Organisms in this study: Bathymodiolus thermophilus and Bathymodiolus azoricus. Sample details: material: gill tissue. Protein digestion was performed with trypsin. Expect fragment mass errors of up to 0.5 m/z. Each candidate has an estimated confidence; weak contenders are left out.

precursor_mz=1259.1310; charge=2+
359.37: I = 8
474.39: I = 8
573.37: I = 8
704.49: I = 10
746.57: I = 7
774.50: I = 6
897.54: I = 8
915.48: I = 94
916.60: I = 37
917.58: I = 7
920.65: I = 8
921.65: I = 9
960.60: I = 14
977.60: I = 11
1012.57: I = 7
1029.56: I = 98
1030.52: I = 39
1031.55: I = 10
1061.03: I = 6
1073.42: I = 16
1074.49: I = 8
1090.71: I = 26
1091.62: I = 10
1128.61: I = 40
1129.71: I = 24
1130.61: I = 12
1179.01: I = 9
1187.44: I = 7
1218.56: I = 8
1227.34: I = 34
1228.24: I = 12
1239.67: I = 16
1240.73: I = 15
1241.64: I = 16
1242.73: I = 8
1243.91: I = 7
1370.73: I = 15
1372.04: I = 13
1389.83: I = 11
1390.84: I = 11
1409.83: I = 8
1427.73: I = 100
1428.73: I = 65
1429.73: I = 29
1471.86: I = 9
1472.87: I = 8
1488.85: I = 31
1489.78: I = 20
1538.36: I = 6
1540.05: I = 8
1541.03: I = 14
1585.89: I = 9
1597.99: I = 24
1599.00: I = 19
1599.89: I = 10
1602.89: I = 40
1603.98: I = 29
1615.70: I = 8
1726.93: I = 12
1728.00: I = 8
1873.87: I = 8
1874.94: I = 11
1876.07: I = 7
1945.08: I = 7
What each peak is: 359.37: y3, 474.39: y4, 573.37: y5, 704.49: y6, 915.48: y8, 1029.56: y9, 1128.61: y10, 1370.73: y12, 1427.73: y13, 1541.03: y14, 1597.99: y15, 1726.93: y16, 1873.87: y17, 920.65: b8, 977.60: b9, 1090.71: b10, 1389.83: b13, 1488.85: b14, 1602.89: b15, 1945.08: b18, 897.54: y8-H2O, 1012.57: y9-NH3, 1239.67: y11-H2O, 1409.83: y13-H2O, 774.50: b7-NH3, 960.60: b9-NH3, 1471.86: b14-NH3, 1585.89: b15-NH3, 916.60: y8+i, 1030.52: y9+i, 1091.62: b10+i, 1129.71: y10+i, 1240.73: y11-H2O+i, 1390.84: b13+i, 1428.73: y13+i, 1472.87: b14-NH3+i, 1489.78: b14+i, 1599.00: y15+i, 1603.98: b15+i, 1728.00: y16+i, 1874.94: y17+i
Proposed peptides:
  IGIVNFM[+15.9949]EGIGLEVNPNMVDSPR	0.99
Modified residues: oxidation on M7
Calculated monoisotopic mass: 2516.2403 Da
Error: +2.8 ppm
Explained intensity: 79%
Backbone bonds with an ion: 13 of 22
Measured neutral mass: 2516.247 Da